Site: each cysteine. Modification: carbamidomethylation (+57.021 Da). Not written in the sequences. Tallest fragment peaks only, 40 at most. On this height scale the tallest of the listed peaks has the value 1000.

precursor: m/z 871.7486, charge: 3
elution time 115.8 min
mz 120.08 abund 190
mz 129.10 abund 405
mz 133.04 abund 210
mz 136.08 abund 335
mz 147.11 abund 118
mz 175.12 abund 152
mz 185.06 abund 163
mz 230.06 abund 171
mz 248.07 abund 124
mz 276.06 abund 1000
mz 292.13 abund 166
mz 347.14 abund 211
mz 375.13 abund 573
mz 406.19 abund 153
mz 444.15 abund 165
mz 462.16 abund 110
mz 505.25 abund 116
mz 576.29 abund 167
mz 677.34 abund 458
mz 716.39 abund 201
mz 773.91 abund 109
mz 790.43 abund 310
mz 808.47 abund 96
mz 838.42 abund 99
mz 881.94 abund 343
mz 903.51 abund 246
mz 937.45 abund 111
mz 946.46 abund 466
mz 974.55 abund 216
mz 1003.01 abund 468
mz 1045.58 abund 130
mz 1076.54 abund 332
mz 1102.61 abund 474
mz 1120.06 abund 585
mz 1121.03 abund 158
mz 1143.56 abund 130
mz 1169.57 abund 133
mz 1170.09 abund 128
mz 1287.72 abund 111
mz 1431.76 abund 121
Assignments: 175.12 = y(1) +R, 406.19 = y(3) +AC, 505.25 = y(4) +V, 576.29 = y(5) +A, 677.34 = y(6) +T, 790.43 = y(7) +I, 903.51 = y(8) +L, 974.55 = y(9) +A, 1045.58 = y(10) +A, 1102.61 = y(11) +G, 1287.72 = y(13) +GK, 1431.76 = y(15) +GS, 716.39 = y(15)++, 773.91 = y(16)++ +D, 838.42 = y(17)++ +E, 881.94 = y(18)++ +S, 946.46 = y(19)++ +E, 1003.01 = y(20)++ +L, 1076.54 = y(21)++ +F, 1120.06 = y(22)++ +S, 1169.57 = y(23)++ +V, 276.06 = b(2) +CD, 375.13 = b(3) +V, 462.16 = b(4) +S, 937.45 = y(19)-H2O++, 444.15 = b(4)-H2O, 133.04 = a(1), 248.07 = a(2), 347.14 = a(3), 120.08 = imm. F
Match: CDVSFLESEDGSGKGAALITAVACR
Estimated confidence: almost certain
Mods: only the fixed ones; Precursor error: +1.1 ppm; Matched intensity: 81%; From protein: Hexokinase-2 (Hk2, O08528); Residues: 886-910; Taxon: Mus musculus; Observed mass: 2612.224 Da

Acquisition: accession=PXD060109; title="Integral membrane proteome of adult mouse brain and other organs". Material from Mus musculus was analysed. The sample: genotype: wild type; material: heart; extract: integral membrane fraction (carbonate-extracted); time: adult. Protease: trypsin.